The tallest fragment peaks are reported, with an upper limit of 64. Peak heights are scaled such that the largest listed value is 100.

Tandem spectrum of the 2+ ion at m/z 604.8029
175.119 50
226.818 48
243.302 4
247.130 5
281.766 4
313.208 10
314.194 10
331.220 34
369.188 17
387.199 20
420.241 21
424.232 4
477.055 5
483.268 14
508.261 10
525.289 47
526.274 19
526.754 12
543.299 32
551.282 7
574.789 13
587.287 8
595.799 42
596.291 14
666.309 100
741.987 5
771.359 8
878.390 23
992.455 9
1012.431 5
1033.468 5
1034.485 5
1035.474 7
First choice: [TMTpro]-DMDPDRR, probability 95%
Modifications: a TMTpro tag on the N-terminus | Elemental formula: C42[13C]7H82N14[15N]2O17S | Calculated mass: 1207.5940 Da | Precursor error: -2.3 ppm | Share of listed intensity explained: 71% | Cleavages seen: 5 of 6 | Protein: DNA-directed RNA polymerase subunit beta (rpoB, Q6MJ09) | Location: 54-60 | Organism: Bdellovibrio bacteriovorus | Observed mass: 1207.591 Da
Marked peaks: 175.119 [y1], 313.208 [y2-H2O], 314.194 [y2-NH3], 331.220 [y2], 369.188 [internal-PDR], 420.241 [b1], 525.289 [y4-H2O], 526.274 [y4-NH3], 543.299 [y4], 551.282 [b2], 595.799 [prec-H2O^2], 596.291 [prec-NH3^2], 666.309 [b3], 771.359 [y6-H2O], 878.390 [b5], 1034.485 [b6]

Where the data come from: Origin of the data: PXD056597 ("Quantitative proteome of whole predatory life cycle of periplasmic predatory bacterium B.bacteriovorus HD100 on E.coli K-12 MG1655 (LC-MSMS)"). The biological source of the sample is Bdellovibrio bacteriovorus HD100. Recorded for this sample: strain: HD100 and K-12 MG1655; material: cell pellet; genotype: wild type; medium: Ca/HEPES buffer. Protease: trypsin. The measurements were made on Orbitrap Fusion Lumos.